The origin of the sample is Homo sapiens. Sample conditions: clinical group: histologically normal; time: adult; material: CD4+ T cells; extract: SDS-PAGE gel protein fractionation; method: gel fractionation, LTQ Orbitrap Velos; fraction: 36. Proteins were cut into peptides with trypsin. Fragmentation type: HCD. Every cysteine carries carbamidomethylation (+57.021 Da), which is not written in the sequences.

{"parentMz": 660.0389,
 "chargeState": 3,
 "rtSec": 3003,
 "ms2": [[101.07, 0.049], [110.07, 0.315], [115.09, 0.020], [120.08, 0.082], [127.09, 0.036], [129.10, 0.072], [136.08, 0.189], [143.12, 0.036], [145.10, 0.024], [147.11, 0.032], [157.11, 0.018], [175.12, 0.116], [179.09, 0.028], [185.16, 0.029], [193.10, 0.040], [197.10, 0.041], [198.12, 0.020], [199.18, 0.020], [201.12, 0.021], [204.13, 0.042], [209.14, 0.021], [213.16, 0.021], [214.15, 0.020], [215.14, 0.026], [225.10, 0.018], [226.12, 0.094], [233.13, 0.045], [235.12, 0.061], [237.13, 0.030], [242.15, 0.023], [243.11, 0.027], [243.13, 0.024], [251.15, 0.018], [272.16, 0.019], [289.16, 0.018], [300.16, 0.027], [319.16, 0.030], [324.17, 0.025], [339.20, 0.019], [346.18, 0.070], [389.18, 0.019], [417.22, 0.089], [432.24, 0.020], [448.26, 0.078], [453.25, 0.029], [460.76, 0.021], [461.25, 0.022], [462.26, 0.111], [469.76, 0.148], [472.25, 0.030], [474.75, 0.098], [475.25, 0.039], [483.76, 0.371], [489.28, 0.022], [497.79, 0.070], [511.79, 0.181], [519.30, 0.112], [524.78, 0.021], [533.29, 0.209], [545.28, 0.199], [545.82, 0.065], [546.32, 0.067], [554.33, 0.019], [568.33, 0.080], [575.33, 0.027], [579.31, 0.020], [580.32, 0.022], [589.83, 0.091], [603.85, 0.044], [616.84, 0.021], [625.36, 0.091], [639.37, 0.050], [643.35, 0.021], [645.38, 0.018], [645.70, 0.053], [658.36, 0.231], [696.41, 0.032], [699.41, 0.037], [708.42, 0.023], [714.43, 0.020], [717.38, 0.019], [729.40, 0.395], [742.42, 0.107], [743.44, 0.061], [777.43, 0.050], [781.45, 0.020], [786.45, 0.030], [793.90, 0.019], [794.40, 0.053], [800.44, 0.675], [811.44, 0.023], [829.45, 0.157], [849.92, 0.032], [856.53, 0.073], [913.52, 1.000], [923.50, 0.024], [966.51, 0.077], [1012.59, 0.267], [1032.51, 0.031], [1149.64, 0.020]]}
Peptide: (+43.01)-RVSEKVSHVLAALQAGNR, 95%
Modifications: carbamylation on the N-terminus
Elemental formula: C83H144N30O26
Calculated mass: 1977.0868 Da
Precursor mass error: +4.1 ppm
Matched intensity: 65%
From protein: Talin-1 (TLN1, Q9Y490)
Position in protein: 1956-1973
Fragment annotation: 101.07 immonium Q, 110.07 immonium H, 157.11 y(1)-H2O, 175.12 y(1), 185.16 internal-VL-CO, 197.10 internal-SH-CO, 209.14 internal-HV-CO, 213.16 internal-VL, 214.15 internal-LQ-CO, 225.10 internal-SH, 237.13 internal-HV, 242.15 internal-LQ, 243.11 internal-AGN, 289.16 y(2), 324.17 internal-VSH, 346.18 y(3), 417.22 y(4), 474.75 b(8)-H2O++, 475.25 b(8)-NH3++, 483.76 b(8)++, 524.78 b(9)-NH3++, 533.29 b(9)++, 545.28 y(5), 575.33 y(11)++, 589.83 b(10)++, 616.84 b(11)-NH3++, 625.36 b(11)++, 643.35 b(5), 658.36 y(6), 714.43 a(6), 729.40 y(7), 742.42 b(6), 781.45 b(14)++, 800.44 y(8), 811.44 b(7)-H2O, 829.45 b(7), 913.52 y(9), 966.51 b(8), 1012.59 y(10), 1149.64 y(11)